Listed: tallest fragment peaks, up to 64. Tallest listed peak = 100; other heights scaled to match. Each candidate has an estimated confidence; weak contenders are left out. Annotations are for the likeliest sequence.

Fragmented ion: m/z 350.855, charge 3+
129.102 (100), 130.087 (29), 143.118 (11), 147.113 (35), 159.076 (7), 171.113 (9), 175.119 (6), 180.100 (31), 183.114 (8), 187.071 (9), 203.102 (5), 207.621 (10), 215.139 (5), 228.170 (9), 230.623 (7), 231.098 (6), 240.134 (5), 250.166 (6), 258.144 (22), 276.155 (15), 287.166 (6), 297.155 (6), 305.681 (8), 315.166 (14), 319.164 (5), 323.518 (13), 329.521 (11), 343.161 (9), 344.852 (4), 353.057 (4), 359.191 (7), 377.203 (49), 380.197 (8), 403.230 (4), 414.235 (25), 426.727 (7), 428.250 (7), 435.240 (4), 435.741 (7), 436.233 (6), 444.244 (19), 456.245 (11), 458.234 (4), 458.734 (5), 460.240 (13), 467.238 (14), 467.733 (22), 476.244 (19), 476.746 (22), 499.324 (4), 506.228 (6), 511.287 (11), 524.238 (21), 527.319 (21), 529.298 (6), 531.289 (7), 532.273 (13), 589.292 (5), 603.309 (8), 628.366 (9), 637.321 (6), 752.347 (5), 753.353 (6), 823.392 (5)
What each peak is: y1 +K (147.11), y2 +E (276.16), y3 +T (377.20), y4 +M(ox) (524.24), y5 +L (637.32), y5^2+ (319.16), y6 +D (752.35), y7 +A (823.39), y8^2+ +K (476.24), b2 +VK (228.17), b4 +AD (414.24), b4^2+ (207.62), b5 +L (527.32), y1-H2O (129.10), y1-NH3 (130.09), y2-H2O (258.14), y3-H2O (359.19), y3-H2O^2+ (180.10), y4-CH4SO (460.24), y4-H2O (506.23), y5-CH4SO^2+ (287.17), y8-CH4SO^2+ (444.24), y8-H2O^2+ (467.24), y8-NH3^2+ (467.73), a5 (499.32), parent-CH4SO^3+ (329.52), parent-H2O^3+ (344.85), internal-AD-CO (159.08), internal-AD (187.07), internal-TE-CO (203.10), internal-TE (231.10), internal-KAD (315.17), internal-KADL (428.25), y8^2+ isotope (476.75)
Top candidate: VKADLM(ox)TEK
Confidence in the match: 0.99
Modifications: oxidation on M6 | Calculated mass: 1049.5427 Da | Bonds covered: 8 of 8 | Residues the ladder does not order: none

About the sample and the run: Experimental condition: material: biological traces on historical clothing; extract: SDS-PAGE single band, trypsin digest. The protein sample was treated with trypsin for digestion. MS instrument: Orbitrap Astral.